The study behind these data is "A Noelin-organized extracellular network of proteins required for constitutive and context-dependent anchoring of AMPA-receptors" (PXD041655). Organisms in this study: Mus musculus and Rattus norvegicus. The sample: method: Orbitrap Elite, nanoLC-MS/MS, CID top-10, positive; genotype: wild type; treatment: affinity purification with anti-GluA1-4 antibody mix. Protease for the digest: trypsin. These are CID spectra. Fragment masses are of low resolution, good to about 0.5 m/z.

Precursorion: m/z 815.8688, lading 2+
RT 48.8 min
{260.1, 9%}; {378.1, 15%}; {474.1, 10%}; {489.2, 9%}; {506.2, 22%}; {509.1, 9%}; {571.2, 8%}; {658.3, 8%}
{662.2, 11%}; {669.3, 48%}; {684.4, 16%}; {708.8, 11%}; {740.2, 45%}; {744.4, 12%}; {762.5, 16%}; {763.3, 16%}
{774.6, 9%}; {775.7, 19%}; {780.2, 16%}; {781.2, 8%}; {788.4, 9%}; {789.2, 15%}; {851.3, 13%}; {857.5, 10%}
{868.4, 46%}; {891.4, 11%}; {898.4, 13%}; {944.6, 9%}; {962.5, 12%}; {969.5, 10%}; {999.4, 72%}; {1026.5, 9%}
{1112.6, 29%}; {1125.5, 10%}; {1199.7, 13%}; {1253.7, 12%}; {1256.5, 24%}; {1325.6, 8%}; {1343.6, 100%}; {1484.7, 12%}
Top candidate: C[+71.0371]ISGSLMQAYQAC[+57.0215]K, 0.75
Measured neutral mass: 1629.723 Da
Labelled peaks:
{260.1, 9%} (a2); {378.1, 15%} (y3); {474.1, 10%} (?); {489.2, 9%} (y4-17); {506.2, 22%} (y4); {509.1, 9%} (?); {571.2, 8%} (?); {658.3, 8%} (?)
{662.2, 11%} (?); {669.3, 48%} (y5); {684.4, 16%} (?); {708.8, 11%} (?); {740.2, 45%} (y6); {744.4, 12%} (?); {762.5, 16%} (?); {763.3, 16%} (?)
{774.6, 9%} (?); {775.7, 19%} (?); {780.2, 16%} (?); {781.2, 8%} (?); {788.4, 9%} (?); {789.2, 15%} (?); {851.3, 13%} (y7-17); {857.5, 10%} (?)
{868.4, 46%} (y7); {891.4, 11%} (b8); {898.4, 13%} (?); {944.6, 9%} (?); {962.5, 12%} (b9); {969.5, 10%} (?); {999.4, 72%} (y8); {1026.5, 9%} (?)
{1112.6, 29%} (y9); {1125.5, 10%} (b10); {1199.7, 13%} (y10); {1253.7, 12%} (b11); {1256.5, 24%} (y11); {1325.6, 8%} (y12-18); {1343.6, 100%} (y12); {1484.7, 12%} (b13)